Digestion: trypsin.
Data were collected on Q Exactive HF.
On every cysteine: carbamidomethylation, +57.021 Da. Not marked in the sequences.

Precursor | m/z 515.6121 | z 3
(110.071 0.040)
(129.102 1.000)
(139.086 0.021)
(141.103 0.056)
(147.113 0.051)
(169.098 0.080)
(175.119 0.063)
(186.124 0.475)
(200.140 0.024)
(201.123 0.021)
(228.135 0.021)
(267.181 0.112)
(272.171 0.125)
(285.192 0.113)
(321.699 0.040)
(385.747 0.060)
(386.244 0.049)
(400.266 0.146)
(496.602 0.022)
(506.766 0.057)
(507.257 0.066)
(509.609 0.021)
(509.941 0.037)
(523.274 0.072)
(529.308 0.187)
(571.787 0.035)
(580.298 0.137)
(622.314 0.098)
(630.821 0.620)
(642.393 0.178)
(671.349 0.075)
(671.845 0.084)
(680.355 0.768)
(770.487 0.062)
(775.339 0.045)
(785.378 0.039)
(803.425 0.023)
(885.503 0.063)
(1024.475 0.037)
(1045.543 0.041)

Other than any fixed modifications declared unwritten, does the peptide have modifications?
None.

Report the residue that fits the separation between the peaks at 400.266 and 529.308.
The match is glutamate (E): gap 129.042, residue mass 129.043.

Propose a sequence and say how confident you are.
GKVTNCDKLEKPR, 0.99

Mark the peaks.
  169.098 b2-17
  175.119 y1
  186.124 b2
  201.123 int. VT
  267.181 b3-18
  272.171 y2
  285.192 b3
  321.699 y5^2
  385.747 y6^2
  386.244 b4
  400.266 y3
  496.602 y12^3
  509.609 p-18^3
  509.941 p-17^3
  523.274 y8^2
  529.308 y4
  571.787 y9-17^2
  580.298 y9^2
  622.314 y10-17^2
  630.821 y10^2
  642.393 y5
  671.349 y11-18^2
  671.845 y11-17^2
  680.355 y11^2
  770.487 y6
  775.339 b7
  1045.543 y8